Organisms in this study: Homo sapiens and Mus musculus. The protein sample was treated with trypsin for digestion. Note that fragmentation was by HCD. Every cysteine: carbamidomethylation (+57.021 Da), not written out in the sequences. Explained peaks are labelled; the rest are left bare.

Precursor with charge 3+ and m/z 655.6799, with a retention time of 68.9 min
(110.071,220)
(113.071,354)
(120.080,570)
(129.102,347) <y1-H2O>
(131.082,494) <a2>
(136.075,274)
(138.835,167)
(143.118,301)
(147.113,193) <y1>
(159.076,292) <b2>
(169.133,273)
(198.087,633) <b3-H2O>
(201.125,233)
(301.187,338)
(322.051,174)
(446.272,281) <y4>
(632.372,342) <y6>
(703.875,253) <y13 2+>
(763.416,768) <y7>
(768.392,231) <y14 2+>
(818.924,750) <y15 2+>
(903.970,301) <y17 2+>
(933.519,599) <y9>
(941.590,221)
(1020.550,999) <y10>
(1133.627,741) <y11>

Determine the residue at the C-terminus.
Lysine, written K.

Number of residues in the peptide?
Length: 19 residues.

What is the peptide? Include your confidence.
GTGLTECILSGIMSVNGKK - 0.90

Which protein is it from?
Rab GDP dissociation inhibitor alpha (GDI1, P31150, Homo sapiens), residues 11 to 29; number of other genes with the same peptide: 3.

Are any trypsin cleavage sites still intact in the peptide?
1, located after K18.

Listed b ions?
b2.

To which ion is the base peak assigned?
The m/z 1020.550 peak is y10, meaning the last 10 residues (SGIMSVNGKK), charge 1+.